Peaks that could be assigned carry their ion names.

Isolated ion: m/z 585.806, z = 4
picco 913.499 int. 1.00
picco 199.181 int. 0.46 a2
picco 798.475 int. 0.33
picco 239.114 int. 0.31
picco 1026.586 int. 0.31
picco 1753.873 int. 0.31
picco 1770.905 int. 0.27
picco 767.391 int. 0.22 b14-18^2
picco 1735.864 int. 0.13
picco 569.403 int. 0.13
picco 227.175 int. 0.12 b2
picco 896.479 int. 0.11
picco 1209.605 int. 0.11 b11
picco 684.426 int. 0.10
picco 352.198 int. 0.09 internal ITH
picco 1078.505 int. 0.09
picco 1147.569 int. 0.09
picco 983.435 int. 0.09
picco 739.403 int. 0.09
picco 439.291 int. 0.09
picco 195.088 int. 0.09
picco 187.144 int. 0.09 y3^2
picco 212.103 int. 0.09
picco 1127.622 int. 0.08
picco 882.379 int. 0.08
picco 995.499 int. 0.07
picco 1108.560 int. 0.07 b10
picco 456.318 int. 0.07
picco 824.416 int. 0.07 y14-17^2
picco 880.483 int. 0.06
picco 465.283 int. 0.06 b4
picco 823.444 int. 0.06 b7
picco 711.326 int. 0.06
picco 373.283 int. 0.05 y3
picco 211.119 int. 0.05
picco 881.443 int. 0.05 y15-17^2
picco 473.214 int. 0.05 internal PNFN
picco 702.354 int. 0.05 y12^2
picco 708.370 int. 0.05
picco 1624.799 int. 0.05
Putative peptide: IITHPNFNGNTLDND[Carbamidomethyl]IMLIK [20%] or IITHPNFNGNTLD[Carbamidomethyl]NDIMLIK [20%] or something unlisted [60%]
The site of the modification is ambiguous.

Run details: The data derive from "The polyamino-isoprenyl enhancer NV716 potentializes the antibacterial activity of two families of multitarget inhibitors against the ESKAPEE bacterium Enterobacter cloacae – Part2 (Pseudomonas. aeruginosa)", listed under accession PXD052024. The material is from Pseudomonas aeruginosa BWHPSA046. Experimental condition: strain: PAO1; material: total cell lysate; extract: streptavidin enrichment of desthiobiotin-clicked proteins. Digested with trypsin. The data come from Q Exactive Plus. The peak lists were processed by MaxQuant, which moves fragments of known charge to their 1+ m/z.